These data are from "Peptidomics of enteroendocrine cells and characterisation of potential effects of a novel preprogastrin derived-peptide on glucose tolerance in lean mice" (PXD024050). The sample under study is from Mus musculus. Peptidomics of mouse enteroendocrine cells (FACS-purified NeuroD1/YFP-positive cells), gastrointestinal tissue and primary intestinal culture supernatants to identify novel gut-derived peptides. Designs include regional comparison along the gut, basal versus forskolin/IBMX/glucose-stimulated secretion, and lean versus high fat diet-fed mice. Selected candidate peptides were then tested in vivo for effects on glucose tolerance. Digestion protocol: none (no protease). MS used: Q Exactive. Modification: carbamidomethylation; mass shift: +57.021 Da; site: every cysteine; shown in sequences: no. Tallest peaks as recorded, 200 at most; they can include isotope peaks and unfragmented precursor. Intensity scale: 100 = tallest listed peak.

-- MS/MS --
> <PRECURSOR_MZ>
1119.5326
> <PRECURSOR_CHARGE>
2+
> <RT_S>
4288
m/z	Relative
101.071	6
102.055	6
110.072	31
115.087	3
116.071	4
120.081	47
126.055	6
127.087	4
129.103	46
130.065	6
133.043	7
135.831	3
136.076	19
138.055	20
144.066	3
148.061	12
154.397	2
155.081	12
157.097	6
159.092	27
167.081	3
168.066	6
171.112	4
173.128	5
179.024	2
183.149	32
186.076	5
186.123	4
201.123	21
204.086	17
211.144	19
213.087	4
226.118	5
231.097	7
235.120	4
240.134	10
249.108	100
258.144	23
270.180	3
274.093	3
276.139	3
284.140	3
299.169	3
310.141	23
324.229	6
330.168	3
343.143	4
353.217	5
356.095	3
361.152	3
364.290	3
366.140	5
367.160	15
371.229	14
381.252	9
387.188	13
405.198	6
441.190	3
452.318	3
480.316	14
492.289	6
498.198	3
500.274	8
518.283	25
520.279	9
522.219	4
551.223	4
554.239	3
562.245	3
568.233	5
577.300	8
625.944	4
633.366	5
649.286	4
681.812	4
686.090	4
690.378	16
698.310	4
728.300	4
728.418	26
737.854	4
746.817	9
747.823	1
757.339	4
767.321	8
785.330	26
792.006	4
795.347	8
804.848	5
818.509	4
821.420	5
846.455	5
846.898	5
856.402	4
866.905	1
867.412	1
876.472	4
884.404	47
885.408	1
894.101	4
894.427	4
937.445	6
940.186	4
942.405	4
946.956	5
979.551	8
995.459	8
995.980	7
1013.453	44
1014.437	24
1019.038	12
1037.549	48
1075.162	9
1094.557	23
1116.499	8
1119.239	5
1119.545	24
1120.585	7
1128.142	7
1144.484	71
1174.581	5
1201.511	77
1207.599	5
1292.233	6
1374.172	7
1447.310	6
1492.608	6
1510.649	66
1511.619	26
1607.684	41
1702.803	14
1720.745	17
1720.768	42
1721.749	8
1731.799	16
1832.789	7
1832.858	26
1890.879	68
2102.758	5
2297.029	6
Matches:
1. SSWWTHVEMGPPDPILGVTE	99%
Elemental formula: C102H148N24O31S; Mass error: +1.9 ppm; Matched intensity: 65%; Bonds covered: 14 of 19; From protein: Aspartate aminotransferase, mitochondrial (Got2, P05202); Observed mass: 2237.051 Da
Peak assignments: y2 249.108 | b10 1201.511 | b9 1144.484 | b17 1890.879 | b13 1510.649 | y10 1037.549 | b7 884.404 | GV-CO internal 129.103 | b8 1013.453 | b15 1720.768 | b14 1607.684 | PI-CO internal 183.149 | immonium H 110.072 | immonium W 159.092 | y7 728.418 | b6 785.330 | y5 518.283 | y11 1094.557 | GVT internal 258.144 | PPD internal 310.141 | VT internal 201.123 | PI internal 211.144 | GPPD internal 367.160 | LGVT internal 371.229 | PILGV internal 480.316 | y4-H2O 387.188 | y1 148.061 | GP internal 155.081 | GVT-H2O internal 240.134 | PPDPI internal 520.279 | b13-H2O++ 746.817 | b14-H2O++ 795.347 | b6-H2O 767.321 | y5-H2O 500.274 | a9 1116.499 | y2-H2O 231.097 | b13-H2O 1492.608 | PIL internal 324.229 | y4 405.198 | GV internal 157.097 | immonium E 102.055 | y12-H2O 1207.599 | VT-CO internal 173.128 | LG internal 171.112 | b3-H2O 343.143 | b12++ 698.310 | PD internal 213.087 | a6 757.339 | GP-CO internal 127.087 | y3-H2O 330.168 | LGV internal 270.180 | b3 361.152 | b7 isotope 885.408